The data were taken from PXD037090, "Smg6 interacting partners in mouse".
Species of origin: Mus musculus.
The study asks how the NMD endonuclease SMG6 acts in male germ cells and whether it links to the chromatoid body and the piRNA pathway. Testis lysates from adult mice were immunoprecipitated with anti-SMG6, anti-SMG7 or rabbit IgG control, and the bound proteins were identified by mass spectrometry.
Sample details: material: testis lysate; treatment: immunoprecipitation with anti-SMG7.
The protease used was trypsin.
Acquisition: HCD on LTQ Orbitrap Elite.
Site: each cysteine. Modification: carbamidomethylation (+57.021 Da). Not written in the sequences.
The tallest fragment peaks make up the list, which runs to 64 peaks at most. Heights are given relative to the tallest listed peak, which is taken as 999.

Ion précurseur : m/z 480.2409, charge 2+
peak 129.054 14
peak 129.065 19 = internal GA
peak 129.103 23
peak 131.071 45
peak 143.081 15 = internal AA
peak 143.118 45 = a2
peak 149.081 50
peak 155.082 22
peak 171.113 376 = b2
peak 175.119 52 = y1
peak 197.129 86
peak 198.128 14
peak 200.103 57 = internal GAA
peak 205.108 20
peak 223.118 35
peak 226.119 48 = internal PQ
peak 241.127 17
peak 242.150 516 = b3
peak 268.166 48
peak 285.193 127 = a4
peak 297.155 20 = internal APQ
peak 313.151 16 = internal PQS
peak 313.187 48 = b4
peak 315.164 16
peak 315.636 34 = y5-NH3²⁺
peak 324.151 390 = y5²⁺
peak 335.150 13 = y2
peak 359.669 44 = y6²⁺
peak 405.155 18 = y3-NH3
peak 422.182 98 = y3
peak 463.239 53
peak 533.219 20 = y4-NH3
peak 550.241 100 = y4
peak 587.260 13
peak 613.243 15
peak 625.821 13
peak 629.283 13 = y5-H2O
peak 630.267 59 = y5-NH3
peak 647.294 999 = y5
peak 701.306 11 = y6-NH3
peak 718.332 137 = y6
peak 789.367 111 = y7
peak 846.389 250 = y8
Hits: {"LGAAPQSCR": 0.99}
Modified residues: only the fixed ones | Calculated mass: 958.4654 Da | Explained intensity: 88% | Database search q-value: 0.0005 | Neutral mass: 958.467 Da